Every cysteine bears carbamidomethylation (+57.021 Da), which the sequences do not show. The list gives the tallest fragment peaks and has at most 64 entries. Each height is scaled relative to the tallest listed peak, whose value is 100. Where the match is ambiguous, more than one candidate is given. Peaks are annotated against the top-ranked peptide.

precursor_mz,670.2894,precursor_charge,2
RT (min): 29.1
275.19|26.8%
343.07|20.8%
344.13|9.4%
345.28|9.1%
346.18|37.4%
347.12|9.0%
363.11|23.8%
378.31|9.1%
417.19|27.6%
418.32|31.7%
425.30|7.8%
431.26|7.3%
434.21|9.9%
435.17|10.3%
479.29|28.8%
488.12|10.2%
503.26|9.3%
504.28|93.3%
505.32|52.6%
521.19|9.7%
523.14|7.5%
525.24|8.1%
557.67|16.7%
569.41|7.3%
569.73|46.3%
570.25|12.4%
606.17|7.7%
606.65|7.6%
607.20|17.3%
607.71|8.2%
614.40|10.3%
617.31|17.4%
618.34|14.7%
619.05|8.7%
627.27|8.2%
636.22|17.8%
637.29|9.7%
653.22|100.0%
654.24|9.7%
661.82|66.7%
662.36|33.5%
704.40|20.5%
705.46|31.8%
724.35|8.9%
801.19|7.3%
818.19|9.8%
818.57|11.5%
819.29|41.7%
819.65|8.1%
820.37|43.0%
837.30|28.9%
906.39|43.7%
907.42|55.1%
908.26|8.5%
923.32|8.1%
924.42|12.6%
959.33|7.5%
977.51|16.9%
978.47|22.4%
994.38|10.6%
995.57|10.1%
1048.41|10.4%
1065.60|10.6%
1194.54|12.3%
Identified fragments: 275.19 = y(2) | 346.18 = y(3) | 417.19 = y(4) | 504.28 = y(5) | 617.31 = y(6) | 704.40 = y(7) | 819.29 = y(8) | 906.39 = y(9) | 977.51 = y(10) | 569.73 = y(11)(2+) | 363.11 = b(3) | 434.21 = b(4) | 521.19 = b(5) | 636.22 = b(6) | 923.32 = b(9) | 994.38 = b(10) | 959.33 = y(10)-H2O | 637.29 = b(6) iso1
Putative peptide: DSCASDSISAAQK
Confidence in the match: near certain, 99%
Other candidates: none close
Modified residues: only the fixed ones; Calculated monoisotopic mass: 1338.5722 Da; Intensity explained: 36%; Bonds covered: 10 of 12; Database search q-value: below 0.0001; Precursor neutral mass: 1338.564 Da

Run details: The sample under study is from Prymnesium parvum. Sample conditions: strain: 12B1; material: lyophilized cell pellet; extract: tryptic peptides (urea/SDS lysate). The sample was digested using trypsin. The measurements used Orbitrap Fusion as the mass spectrometer and CID for fragmentation. Fragment masses are of low resolution, good to about 0.5 m/z.